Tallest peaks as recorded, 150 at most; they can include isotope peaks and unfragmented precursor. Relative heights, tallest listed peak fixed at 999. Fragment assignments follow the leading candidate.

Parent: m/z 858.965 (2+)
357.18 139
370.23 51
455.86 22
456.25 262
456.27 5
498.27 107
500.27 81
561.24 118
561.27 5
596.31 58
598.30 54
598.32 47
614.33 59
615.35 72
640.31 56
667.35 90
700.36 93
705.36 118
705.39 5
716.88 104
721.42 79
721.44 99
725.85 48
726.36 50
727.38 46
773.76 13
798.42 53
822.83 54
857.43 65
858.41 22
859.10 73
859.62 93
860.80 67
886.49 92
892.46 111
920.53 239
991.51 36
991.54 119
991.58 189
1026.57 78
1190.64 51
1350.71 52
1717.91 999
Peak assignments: y7 721.44; y9 +AQ 920.53; y10 +A 991.58; b3 +[Carbamidomethyl]-LAD 357.18; b4 +V 456.25; b6 +AA 598.32; b7 +Q 726.36; b12 1190.64
First choice: [Carbamidomethyl]-LADVAAQAAQPPALAPR (weak, 40%)
Measured neutral mass: 1715.915 Da

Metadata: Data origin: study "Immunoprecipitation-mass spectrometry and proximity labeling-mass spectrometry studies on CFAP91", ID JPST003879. The sample material stems from Mus musculus. Sample details: method: nanoLC-MS/MS, timsTOF Pro. Cleavage enzyme: trypsin.